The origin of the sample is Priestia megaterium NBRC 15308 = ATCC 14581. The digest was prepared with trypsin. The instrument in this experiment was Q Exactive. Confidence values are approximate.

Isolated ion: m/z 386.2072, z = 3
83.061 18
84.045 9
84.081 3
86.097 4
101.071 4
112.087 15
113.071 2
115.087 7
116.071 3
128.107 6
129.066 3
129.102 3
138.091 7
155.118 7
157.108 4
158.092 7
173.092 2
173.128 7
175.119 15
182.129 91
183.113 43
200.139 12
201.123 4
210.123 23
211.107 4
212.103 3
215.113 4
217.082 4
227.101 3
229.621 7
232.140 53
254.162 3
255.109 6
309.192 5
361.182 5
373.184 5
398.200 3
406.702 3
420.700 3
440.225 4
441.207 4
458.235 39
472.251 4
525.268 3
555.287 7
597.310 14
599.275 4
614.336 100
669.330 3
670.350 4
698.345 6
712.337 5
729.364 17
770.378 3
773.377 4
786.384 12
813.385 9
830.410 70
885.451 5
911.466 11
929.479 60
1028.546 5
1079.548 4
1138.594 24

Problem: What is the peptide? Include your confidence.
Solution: {"QVVTDRPEGR": "confident"}

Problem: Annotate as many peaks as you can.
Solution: 175.119 y1, 232.140 y2, 361.182 y3, 458.235 y4, 229.621 y4(2+), 614.336 y5, 729.364 y6, 830.410 y7, 929.479 y8, 1028.546 y9, 157.108 y1-H2O, 158.092 y1-NH3, 215.113 y2-NH3, 440.225 y4-H2O, 441.207 y4-NH3, 597.310 y5-NH3, 712.337 y6-NH3, 813.385 y7-NH3, 406.702 y7-H2O(2+), 911.466 y8-H2O, 210.123 b2-H2O, 211.107 b2-NH3, 309.192 b3-H2O, 525.268 b5-H2O, 101.071 a1, 200.139 a2, 173.128 VT-CO internal, 183.113 VT-H2O internal, 201.123 VT internal, 217.082 TD internal, 227.101 PE internal, 254.162 RP internal, 373.184 TDR internal, 472.251 VTDR internal, 84.045 immonium E-H2O, 112.087 immonium R-NH3

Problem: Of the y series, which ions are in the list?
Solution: y1, y2, y3, y4, y5, y6, y7, y8 and y9.

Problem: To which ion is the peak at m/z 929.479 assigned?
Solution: m/z 929.479: y8, the last 8 residues (VTDRPEGR), charge 1+.

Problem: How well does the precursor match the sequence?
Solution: The computed m/z is 386.2072; the error is therefore +0.1 ppm.

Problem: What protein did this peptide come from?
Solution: GTP cyclohydrolase 1 type 2 homolog (BG04_1529, A0A0B6A8I8), residues 78 to 87.